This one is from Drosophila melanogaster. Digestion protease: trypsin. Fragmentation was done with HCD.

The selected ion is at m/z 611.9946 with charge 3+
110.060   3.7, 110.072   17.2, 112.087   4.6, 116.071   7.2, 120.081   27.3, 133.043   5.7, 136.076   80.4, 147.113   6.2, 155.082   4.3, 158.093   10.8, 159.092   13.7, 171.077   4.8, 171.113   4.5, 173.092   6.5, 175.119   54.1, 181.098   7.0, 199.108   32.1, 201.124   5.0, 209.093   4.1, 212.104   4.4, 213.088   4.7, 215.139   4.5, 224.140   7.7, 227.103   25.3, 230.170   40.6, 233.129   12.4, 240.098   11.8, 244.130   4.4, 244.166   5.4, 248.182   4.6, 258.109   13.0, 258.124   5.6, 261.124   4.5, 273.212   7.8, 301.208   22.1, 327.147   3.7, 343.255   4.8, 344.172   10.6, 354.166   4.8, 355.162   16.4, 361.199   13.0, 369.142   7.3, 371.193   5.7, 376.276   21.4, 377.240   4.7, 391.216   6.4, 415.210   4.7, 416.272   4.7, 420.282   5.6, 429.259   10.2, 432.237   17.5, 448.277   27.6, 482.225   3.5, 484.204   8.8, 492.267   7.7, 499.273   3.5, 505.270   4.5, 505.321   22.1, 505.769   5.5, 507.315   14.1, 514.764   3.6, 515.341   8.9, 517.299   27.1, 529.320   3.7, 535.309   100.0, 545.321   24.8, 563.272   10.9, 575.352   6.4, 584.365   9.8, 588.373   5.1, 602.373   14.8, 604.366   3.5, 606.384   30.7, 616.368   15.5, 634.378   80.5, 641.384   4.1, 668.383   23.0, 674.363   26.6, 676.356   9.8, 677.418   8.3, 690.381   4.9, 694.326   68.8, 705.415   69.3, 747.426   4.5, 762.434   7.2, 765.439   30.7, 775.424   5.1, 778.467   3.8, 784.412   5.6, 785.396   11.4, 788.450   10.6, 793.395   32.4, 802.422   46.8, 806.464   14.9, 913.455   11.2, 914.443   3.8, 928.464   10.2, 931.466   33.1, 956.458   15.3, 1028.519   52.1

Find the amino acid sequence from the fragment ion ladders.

The precursor is at m/z 611.9946, its charge is 3+, and its neutral mass is 1832.962 Da.

For the y series, read from the C-terminus and start from water plus a proton (19.018):
y1 175.119: +156.101 = R
y2 361.199: +186.080 = W
y3 432.237: +71.038 = A
y4 545.321: +113.084 = L/I
y5 674.363: +129.042 = E
y6 802.422: +128.059 = Q
y7 931.466: +129.044 = E
y8 1028.519: +97.053 = P
Last y ion to MH+: 805.45 = a gap, not read here

b-ion ladder, read starting at the N-terminus, from a single proton (1.007):
b1 301.208: +300.201 = A with the terminal +229.16
b2 448.277: +147.069 = F
b3 535.309: +87.032 = S
b4 634.378: +99.069 = V
b5 705.415: +71.037 = A
b6 806.464: +101.049 = T

Match = [TMT6plex]-AFSVATPEQELAWR, mass (calc.) = 1832.962 Da. The steps do not tell L from I, so the letters chosen there are not shown by the ladders.

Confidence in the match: firm, 99%
Ion assignments: [(112.087, "imm. R-NH3"), (120.081, "imm. F"), (155.082, "internal-AT-H2O"), (158.093, "y1-NH3"), (159.092, "imm. W"), (171.113, "internal-VA"), (173.092, "internal-AT"), (175.119, "y1"), (181.098, "internal-TP-H2O"), (199.108, "internal-TP"), (209.093, "internal-PE-H2O"), (227.103, "internal-PE"), (230.170, "tag ion"), (240.098, "internal-EQ-H2O"), (258.109, "internal-EQ"), (258.124, "internal-AW"), (273.212, "a1"), (301.208, "b1"), (344.172, "y2-NH3"), (355.162, "internal-PEQ"), (361.199, "y2"), (371.193, "internal-QEL"), (415.210, "y3-NH3"), (420.282, "a2"), (432.237, "y3"), (448.277, "b2"), (484.204, "internal-PEQE"), (507.315, "a3"), (514.764, "y8++"), (517.299, "b3-H2O"), (535.309, "b3"), (545.321, "y4"), (606.384, "a4"), (616.368, "b4-H2O"), (634.378, "b4"), (674.363, "y5"), (677.418, "a5"), (705.415, "b5"), (778.467, "a6"), (784.412, "y6-H2O"), (785.396, "y6-NH3"), (788.450, "b6-H2O"), (802.422, "y6"), (806.464, "b6"), (913.455, "y7-H2O"), (914.443, "y7-NH3"), (931.466, "y7"), (1028.519, "y8")]